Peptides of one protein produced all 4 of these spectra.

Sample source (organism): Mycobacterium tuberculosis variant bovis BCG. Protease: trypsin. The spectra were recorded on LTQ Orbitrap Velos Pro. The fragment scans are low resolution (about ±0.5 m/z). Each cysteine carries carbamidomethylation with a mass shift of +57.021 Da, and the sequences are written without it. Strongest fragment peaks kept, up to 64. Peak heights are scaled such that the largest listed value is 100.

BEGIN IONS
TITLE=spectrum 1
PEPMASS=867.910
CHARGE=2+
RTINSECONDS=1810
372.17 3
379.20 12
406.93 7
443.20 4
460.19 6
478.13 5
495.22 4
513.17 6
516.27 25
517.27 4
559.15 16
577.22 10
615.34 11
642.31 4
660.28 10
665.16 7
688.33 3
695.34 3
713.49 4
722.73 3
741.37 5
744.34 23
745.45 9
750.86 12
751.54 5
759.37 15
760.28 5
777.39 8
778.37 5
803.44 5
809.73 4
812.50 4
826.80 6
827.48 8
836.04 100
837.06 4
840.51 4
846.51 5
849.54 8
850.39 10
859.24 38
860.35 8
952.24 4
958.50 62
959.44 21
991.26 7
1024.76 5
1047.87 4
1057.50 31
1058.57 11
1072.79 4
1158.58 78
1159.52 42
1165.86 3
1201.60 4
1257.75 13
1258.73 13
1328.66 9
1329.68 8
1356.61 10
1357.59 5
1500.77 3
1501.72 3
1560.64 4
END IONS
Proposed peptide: SM[Oxidation]GDAVTVVDEVHGFR, confident
Peaks accounted for:
m/z 379.20: y3+
m/z 516.27: y4+
m/z 615.34: y5+
m/z 744.34: y6+
m/z 958.50: y8+
m/z 1057.50: y9+
m/z 1158.58: y10+
m/z 1257.75: y11+
m/z 1328.66: y12+
m/z 1500.77: y14+
m/z 750.86: y14++
m/z 478.13: b5+
m/z 577.22: b6+
m/z 777.39: b8+
m/z 1356.61: b13+
m/z 1560.64: b15+
m/z 460.19: b5-H2O+
m/z 559.15: b6-H2O+
m/z 660.28: b7-H2O+
m/z 759.37: b8-H2O+
m/z 1201.60: b12-H2O+
m/z 859.24: precursor-H2O++
m/z 517.27: y4+ isotope
m/z 745.45: y6+ isotope
m/z 760.28: b8-H2O+ isotope
m/z 778.37: b8+ isotope
m/z 959.44: y8+ isotope
m/z 1058.57: y9+ isotope
m/z 1159.52: y10+ isotope
m/z 1258.73: y11+ isotope
m/z 1329.68: y12+ isotope
m/z 1357.59: b13+ isotope
m/z 1501.72: y14+ isotope

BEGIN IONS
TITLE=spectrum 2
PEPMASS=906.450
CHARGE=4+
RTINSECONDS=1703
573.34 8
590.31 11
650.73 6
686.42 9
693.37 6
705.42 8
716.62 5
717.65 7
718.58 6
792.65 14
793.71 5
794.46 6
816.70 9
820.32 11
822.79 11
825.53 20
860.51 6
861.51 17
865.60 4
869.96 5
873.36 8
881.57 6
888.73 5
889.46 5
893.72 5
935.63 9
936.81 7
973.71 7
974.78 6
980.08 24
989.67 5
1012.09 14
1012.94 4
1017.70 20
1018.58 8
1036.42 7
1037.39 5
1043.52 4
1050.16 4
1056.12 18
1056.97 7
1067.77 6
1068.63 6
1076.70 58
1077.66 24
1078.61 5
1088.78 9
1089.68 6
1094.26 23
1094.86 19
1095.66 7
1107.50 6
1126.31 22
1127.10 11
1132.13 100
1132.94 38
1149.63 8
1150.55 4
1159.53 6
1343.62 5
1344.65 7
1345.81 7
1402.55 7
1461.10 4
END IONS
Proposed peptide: TKLDDIELDDNAKPANSHVALNVITDDDGTERK, confident
Peaks accounted for:
m/z 590.31: y5+
m/z 705.42: y6+
m/z 1036.42: y9+
m/z 1149.63: y10+
m/z 935.63: y17++
m/z 1076.70: y20++
m/z 822.79: y23+++
m/z 980.08: y27+++
m/z 1017.70: y28+++
m/z 1056.12: y29+++
m/z 1094.26: y30+++
m/z 686.42: b6+
m/z 1043.52: b9+
m/z 1343.62: b12+
m/z 989.67: b18++
m/z 792.65: b22+++
m/z 825.53: b23+++
m/z 820.32: y7+ or b15++
m/z 1037.39: y9+ isotope
m/z 1150.55: y10+ isotope

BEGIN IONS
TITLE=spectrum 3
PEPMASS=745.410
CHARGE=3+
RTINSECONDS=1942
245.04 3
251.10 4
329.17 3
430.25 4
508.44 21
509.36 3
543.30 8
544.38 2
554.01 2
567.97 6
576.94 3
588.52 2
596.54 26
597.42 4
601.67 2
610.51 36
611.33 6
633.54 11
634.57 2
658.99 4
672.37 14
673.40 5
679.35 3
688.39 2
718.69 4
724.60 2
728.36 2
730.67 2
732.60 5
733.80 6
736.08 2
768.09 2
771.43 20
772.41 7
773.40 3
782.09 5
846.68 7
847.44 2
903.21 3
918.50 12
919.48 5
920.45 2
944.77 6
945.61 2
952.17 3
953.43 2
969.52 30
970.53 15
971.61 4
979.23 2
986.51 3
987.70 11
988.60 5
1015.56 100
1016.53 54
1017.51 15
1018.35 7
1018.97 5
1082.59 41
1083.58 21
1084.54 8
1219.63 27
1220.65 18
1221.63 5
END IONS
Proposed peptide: LFAGPRPTELHPFVELTGPR, confident
Peaks accounted for:
m/z 329.17: y3+
m/z 430.25: y4+
m/z 543.30: y5+
m/z 672.37: y6+
m/z 771.43: y7+
m/z 918.50: y8+
m/z 1015.56: y9+
m/z 508.44: y9++
m/z 576.94: y10++
m/z 633.54: y11++
m/z 952.17: y17++
m/z 987.70: y18++
m/z 969.52: b9+
m/z 1082.59: b10+
m/z 1219.63: b11+
m/z 610.51: b11++
m/z 732.60: b13++
m/z 782.09: b14++
m/z 846.68: b15++
m/z 903.21: b16++
m/z 953.43: b17++
m/z 544.38: y5+ isotope
m/z 673.40: y6+ isotope
m/z 772.41: y7+ isotope
m/z 919.48: y8+ isotope
m/z 970.53: b9+ isotope
m/z 1016.53: y9+ isotope
m/z 1083.58: b10+ isotope
m/z 1220.65: b11+ isotope

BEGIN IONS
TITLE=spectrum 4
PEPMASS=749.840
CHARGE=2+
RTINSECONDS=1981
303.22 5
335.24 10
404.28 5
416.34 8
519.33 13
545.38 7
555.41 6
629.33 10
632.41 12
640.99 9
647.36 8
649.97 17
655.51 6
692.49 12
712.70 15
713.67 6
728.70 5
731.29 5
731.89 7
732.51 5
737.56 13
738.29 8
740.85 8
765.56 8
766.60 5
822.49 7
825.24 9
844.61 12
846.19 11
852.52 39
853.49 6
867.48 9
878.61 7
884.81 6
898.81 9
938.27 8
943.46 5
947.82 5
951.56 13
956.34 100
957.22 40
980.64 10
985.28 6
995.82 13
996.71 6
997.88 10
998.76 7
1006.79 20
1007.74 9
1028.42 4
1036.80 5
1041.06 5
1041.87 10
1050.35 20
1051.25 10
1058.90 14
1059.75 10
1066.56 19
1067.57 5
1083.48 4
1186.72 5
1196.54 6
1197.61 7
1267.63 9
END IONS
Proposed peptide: AETMDVCFELAGR, confident
Peaks accounted for:
m/z 303.22: y3+
m/z 416.34: y4+
m/z 545.38: y5+
m/z 692.49: y6+
m/z 852.52: y7+
m/z 951.56: y8+
m/z 1066.56: y9+
m/z 1197.61: y10+
m/z 649.97: y11++
m/z 647.36: b6+
m/z 1083.48: b9+
m/z 1196.54: b10+
m/z 1267.63: b11+
m/z 640.99: y11-H2O++
m/z 629.33: b6-H2O+
m/z 740.85: precursor-H2O++
m/z 853.49: y7+ isotope
m/z 1067.57: y9+ isotope

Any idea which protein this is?
Dye-decolorizing peroxidase (dyp, I6Y4U9).

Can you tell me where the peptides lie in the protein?
LFAGPRPTELHPFVELTGPR (71-90), AETMDVCFELAGR (106-118), SMGDAVTVVDEVHGFR (122-137), TKLDDIELDDNAKPANSHVALNVITDDDGTERK (205-237).

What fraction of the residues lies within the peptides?
82 of 335 residues (24%).